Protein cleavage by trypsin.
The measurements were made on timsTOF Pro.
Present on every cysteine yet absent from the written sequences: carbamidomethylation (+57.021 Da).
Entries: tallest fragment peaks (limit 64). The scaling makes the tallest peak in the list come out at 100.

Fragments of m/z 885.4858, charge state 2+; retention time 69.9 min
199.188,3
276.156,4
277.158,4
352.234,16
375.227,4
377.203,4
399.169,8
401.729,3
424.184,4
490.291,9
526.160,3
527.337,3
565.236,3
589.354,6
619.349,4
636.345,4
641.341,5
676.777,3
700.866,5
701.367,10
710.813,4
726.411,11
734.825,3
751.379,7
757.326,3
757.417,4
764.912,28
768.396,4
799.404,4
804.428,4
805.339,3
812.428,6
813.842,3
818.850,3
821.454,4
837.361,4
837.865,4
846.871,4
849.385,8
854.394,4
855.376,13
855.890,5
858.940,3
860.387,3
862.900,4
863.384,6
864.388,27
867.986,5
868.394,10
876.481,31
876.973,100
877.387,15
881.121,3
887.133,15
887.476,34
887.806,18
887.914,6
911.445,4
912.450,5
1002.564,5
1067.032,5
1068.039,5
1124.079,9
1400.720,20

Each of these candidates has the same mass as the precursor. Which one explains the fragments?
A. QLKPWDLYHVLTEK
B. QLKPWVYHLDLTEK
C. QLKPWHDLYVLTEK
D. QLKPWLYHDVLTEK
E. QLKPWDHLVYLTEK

A, sequence QLKPWDLYHVLTEK.

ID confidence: secure, 99%
Peak annotations:
  276.156 y2
  352.234 b3-H2O
  377.203 y3
  399.169 PWD internal
  490.291 y4
  589.354 y5
  636.345 b5-NH3
  700.866 y11^2
  726.411 y6
  751.379 b6-NH3
  764.912 y12^2
  768.396 b6
  812.428 b13^2
  821.454 y13^2
  876.481 precursor-H2O^2
  876.973 precursor-NH3^2
  1002.564 y8
  1400.720 y11